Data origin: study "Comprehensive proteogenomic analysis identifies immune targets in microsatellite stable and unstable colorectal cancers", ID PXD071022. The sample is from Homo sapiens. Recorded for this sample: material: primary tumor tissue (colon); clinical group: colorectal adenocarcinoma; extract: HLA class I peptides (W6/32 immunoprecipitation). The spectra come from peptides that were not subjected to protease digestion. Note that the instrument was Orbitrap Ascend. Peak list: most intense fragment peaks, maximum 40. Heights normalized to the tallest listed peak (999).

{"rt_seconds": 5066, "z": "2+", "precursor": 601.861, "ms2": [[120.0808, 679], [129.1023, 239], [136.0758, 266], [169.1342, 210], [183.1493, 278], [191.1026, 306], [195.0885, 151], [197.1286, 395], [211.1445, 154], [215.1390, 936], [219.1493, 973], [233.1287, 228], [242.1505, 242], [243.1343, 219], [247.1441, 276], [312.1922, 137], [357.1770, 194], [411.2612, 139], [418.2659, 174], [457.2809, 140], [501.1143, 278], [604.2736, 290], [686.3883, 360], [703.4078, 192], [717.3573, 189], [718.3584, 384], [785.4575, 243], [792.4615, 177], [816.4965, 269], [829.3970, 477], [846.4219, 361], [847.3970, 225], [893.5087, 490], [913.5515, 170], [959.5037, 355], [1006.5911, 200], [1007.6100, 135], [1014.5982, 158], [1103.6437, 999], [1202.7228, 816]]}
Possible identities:
  VPITFQVKVTA [99%]
Mods: none | Calculated monoisotopic mass: 1201.7071 Da | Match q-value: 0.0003 | Source protein: Integrin beta-2 (ITGB2, P05107) | Location: 407-417
Fragment assignments: 120.0808 imm(F), 169.1342 a_2, 191.1026 y_2, 197.1286 b_2, 312.1922 internal PIT, 411.2612 b_4, 418.2659 y_4, 457.2809 b_8(2+), 686.3883 b_6, 785.4575 b_7, 792.4615 y_7, 893.5087 y_8, 913.5515 b_8, 1006.5911 y_9, 1103.6437 y_10, 1202.7228 p